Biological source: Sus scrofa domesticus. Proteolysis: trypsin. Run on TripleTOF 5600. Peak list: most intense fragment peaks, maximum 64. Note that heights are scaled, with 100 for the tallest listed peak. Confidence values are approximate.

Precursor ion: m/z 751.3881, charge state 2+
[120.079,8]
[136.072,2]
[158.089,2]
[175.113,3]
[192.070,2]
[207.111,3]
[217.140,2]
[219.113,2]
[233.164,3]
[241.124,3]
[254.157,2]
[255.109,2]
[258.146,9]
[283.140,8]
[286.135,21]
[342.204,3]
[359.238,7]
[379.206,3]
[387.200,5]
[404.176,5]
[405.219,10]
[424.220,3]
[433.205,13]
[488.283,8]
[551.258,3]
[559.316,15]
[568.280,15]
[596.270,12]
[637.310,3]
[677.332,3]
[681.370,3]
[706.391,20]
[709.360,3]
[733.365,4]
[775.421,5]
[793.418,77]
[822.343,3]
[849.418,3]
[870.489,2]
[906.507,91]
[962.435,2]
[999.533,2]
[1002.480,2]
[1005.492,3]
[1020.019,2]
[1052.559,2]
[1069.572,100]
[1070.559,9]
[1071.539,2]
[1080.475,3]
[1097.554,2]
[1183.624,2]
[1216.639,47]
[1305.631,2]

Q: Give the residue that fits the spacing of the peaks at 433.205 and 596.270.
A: The observed gap, 163.065, agrees with the residue mass of tyrosine (Y), 163.063.

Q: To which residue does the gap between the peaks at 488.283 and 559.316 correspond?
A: The separation is 71.033, consistent with alanine (A) at residue mass 71.037.

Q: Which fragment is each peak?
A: y3 at 359.24, y4 at 488.28, y5 at 559.32, y6 at 706.39, y7 at 793.42, y8 at 906.51, y9 at 1069.57, y10 at 1216.64, b3 at 286.14, b4 at 433.21, b5 at 596.27, b6 at 709.36, y7-18 at 775.42, y9-17 at 1052.56, a3 at 258.15, a5 at 568.28, internal FA at 219.11, internal LFY at 424.22, immonium F at 120.08

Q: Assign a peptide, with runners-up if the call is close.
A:
#1 DGLFYLSFAEALR - secure

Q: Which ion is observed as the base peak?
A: Assignment for m/z 1069.572: y9, i.e. the last 9 residues (YLSFAEALR), charge 1+.

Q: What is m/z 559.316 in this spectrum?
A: m/z 559.316 is identified as y5, representing the last 5 residues (AEALR), charge 1+.